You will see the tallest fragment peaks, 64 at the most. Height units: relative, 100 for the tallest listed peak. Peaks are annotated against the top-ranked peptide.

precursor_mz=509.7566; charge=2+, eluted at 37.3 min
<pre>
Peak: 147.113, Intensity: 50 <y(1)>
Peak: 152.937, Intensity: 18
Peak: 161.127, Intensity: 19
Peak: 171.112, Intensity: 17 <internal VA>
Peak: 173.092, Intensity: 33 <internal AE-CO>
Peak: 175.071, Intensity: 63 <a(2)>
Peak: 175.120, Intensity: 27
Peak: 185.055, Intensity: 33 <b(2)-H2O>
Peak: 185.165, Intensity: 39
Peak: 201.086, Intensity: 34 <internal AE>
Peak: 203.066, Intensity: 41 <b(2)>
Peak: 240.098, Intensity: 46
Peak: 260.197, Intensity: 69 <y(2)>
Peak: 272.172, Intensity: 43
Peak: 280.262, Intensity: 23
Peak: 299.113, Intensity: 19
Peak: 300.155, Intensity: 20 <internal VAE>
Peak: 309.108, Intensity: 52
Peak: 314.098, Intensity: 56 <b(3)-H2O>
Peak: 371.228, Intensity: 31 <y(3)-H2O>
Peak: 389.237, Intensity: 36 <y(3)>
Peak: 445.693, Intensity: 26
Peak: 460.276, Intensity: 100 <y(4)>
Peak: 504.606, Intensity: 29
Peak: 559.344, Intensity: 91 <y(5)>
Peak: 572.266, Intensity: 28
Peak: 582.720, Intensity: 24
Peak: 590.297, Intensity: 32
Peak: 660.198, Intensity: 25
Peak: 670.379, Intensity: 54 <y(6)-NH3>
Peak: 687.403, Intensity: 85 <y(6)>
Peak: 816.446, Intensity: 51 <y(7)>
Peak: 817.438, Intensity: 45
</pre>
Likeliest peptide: DSEQVAELK
Conf.: confident
Other candidates: n/a
Mods: none
Precursor error: +0.8 ppm
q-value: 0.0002
From protein: General vesicular transport factor p115 (USO1, O60763)
Location: 783-791
Precursor neutral mass: 1017.499 Da
Order taken from the database: D1-S2

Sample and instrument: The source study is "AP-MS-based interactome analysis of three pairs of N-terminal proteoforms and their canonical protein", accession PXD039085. organism=Homo sapiens. Digestion was done with trypsin. Instrument: Q Exactive HF; fragmentation: HCD.